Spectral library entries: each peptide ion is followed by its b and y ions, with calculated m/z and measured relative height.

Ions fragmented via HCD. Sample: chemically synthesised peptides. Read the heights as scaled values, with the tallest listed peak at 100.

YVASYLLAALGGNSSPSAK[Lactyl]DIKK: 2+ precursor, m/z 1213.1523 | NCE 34
1) 147.11 4 <y1>
2) 263.14 20 <b2>
3) 275.21 12 <y2>
4) 334.18 13 <b3>
5) 388.29 8 <y3>
6) 421.21 10 <b4>
7) 503.32 8 <y4>
8) 584.27 8 <b5>
9) 652.35 8 <y12 2+>
10) 697.36 17 <b6>
11) 703.43 13 <y5>
12) 774.47 7 <y6>
13) 810.44 8 <b7>
14) 864.98 6 <y17 2+>
15) 881.48 10 <b8>
16) 952.51 9 <b9>
17) 958.56 53 <y8>
18) 1045.59 18 <y9>
19) 1046.57 13 <y20 2+>
20) 1132.62 13 <y10>
21) 1246.66 6 <y11>
22) 1303.69 26 <y12>
23) 1360.71 100 <y13>
24) 1473.79 48 <y14>
25) 1544.83 48 <y15>
26) 1615.86 42 <y16>
27) 1728.95 24 <y17>
28) 1842.03 6 <y18>

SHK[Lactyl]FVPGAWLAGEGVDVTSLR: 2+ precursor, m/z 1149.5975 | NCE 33
1) 175.12 10 <y1>
2) 225.10 57 <b2>
3) 288.20 3 <y2>
4) 375.24 2 <y3>
5) 425.21 100 <b3>
6) 476.28 3 <y4>
7) 572.28 51 <b4>
8) 575.35 28 <y5>
9) 671.35 28 <b5>
10) 690.38 3 <y6>
11) 846.47 9 <y8>
12) 1032.53 8 <y10>
13) 1103.57 9 <y11>
14) 1216.65 7 <y12>
15) 1402.73 7 <y13>
16) 1473.77 2 <y14>
17) 1530.79 3 <y15>
18) 1627.84 55 <y16>
19) 1726.91 5 <y17>

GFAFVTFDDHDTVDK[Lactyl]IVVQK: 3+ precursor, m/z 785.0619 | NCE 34
1) 147.11 19 <y1>
2) 205.10 100 <b2>
3) 275.17 26 <y2>
4) 276.13 75 <b3>
5) 374.24 38 <y3>
6) 423.20 10 <b4>
7) 473.31 28 <y4>
8) 586.39 6 <y5>
9) 677.37 9 <y11 2+>
10) 734.89 7 <y12 2+>
11) 784.34 40 <b14 2+>
12) 786.51 9 <y6>
13) 792.40 7 <y13 2+>
14) 865.93 8 <y14 2+>
15) 901.54 11 <y7>
16) 916.46 30 <y15 2+>
17) 965.99 16 <y16 2+>
18) 1000.60 4 <y8>
19) 1039.53 7 <y17 2+>
20) 1040.01 12 <b18 2+>
21) 1075.04 6 <y18 2+>
22) 1101.65 9 <y9>
23) 1216.68 13 <y10>
24) 1353.74 5 <y11>
25) 1468.76 2 <y12>
26) 1583.79 2 <y13>

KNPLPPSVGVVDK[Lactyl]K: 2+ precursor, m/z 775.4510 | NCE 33
1) 147.11 10 <y1>
2) 243.15 11 <b2>
3) 340.20 3 <b3>
4) 347.23 14 <y2>
5) 453.28 12 <b4>
6) 462.26 4 <y3>
7) 500.79 2 <y9 2+>
8) 549.31 32 <y10 2+>
9) 561.32 3 <y4>
10) 717.41 7 <y6>
11) 903.51 6 <y8>
12) 1000.57 14 <y9>
13) 1097.62 100 <y10>
14) 1203.67 4 <b12>
15) 1210.70 3 <y11>
16) 1307.76 16 <y12>
17) 1403.79 2 <b13>

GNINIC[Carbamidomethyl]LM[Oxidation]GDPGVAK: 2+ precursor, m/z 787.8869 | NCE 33
1) 147.11 8 <y1>
2) 172.07 26 <b2>
3) 218.15 13 <y2>
4) 285.16 13 <b3>
5) 317.22 2 <y3>
6) 399.20 11 <b4>
7) 471.29 100 <y5>
8) 512.28 8 <b5>
9) 586.32 3 <y6>
10) 643.34 11 <y7>
11) 790.38 13 <y8>
12) 903.46 12 <y9>
13) 1357.62 1 <b13>

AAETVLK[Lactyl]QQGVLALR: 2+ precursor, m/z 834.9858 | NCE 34
1) 143.08 24 <b2>
2) 175.12 25 <y1>
3) 272.12 14 <b3>
4) 288.20 16 <y2>
5) 359.24 22 <y3>
6) 373.17 18 <b4>
7) 472.24 11 <b5>
8) 472.32 22 <y4>
9) 542.83 1 <y9 2+>
10) 571.39 6 <y5>
11) 585.32 6 <b6>
12) 628.41 35 <y6>
13) 756.47 38 <y7>
14) 785.44 3 <b7>
15) 884.53 80 <y8>
16) 1041.56 1 <b9>
17) 1084.65 86 <y9>
18) 1098.58 1 <b10>
19) 1197.73 100 <y10>
20) 1296.80 23 <y11>
21) 1397.85 11 <y12>
22) 1526.89 1 <y13>

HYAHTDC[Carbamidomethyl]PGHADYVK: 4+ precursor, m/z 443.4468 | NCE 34
1) 147.11 61 <y1>
2) 246.18 22 <y2>
3) 255.12 40 <b4 2+>
4) 301.13 61 <b2>
5) 305.64 13 <b5 2+>
6) 363.15 44 <b6 2+>
7) 366.69 9 <y6 2+>
8) 372.17 38 <b3>
9) 392.83 12 <b10 3+>
10) 395.20 4 <y7 2+>
11) 409.24 33 <y3>
12) 416.51 4 <b11 3+>
13) 443.17 49 <b7 2+>
14) 443.72 15 <y8 2+>
15) 454.85 100 <b12 3+>
16) 491.70 6 <b8 2+>
17) 509.23 24 <b4>
18) 520.21 28 <b9 2+>
19) 523.74 5 <y9 2+>
20) 524.27 14 <y4>
21) 581.25 4 <y10 2+>
22) 588.74 16 <b10 2+>
23) 595.31 41 <y5>
24) 631.78 4 <y11 2+>
25) 681.77 26 <b12 2+>
26) 725.30 14 <b6>
27) 732.37 7 <y6>
28) 763.30 5 <b13 2+>
29) 789.39 10 <y7>
30) 885.33 15 <b7>
31) 886.44 20 <y8>
32) 1039.41 12 <b9>